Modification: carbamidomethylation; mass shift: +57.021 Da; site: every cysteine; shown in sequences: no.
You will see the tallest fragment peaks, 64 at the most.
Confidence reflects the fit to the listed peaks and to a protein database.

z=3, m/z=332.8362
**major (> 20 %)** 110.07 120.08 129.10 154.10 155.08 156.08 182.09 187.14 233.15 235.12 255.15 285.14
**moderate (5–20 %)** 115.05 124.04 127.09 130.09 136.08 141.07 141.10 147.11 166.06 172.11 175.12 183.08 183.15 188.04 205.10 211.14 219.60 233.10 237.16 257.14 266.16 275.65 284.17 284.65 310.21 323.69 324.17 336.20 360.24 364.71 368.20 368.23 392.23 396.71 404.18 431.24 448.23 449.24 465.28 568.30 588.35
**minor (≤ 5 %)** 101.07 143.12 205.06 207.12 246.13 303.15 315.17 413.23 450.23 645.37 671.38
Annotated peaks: Imm-F 120.08; y1 175.12; y5-CH4SO(2+) 364.71; y5(2+) 396.71; b2 205.10; y4 645.37
Interpretation: FGM(+15.99)DLK(+114.04)R
Confidence: probable, 90%
Lower-ranked matches: n/a
Formula: C42H69N13O13S | Calculated monoisotopic mass: 995.4859 Da | Error: +0.9 ppm | Matched intensity: 15% | Cleavages seen: 3 of 6 | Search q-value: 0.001 | Protein match: Large ribosomal subunit protein bL28m (MRPL28, Q13084) | Position in protein: 157-163

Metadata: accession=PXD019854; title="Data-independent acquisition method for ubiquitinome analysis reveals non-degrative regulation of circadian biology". This sample is of Homo sapiens origin. Sample conditions: strain: U2OS; material: cells; treatment: MG132 (proteasome inhibitor); dose: 10 µM; time: 4 h; medium: DMEM with 10% fetal bovine serum; extract: diGly (K-ε-GG) antibody enrichment; fraction: pool P1. The peptides result from digestion with trypsin. Fragmentation: HCD; instrument: Q Exactive.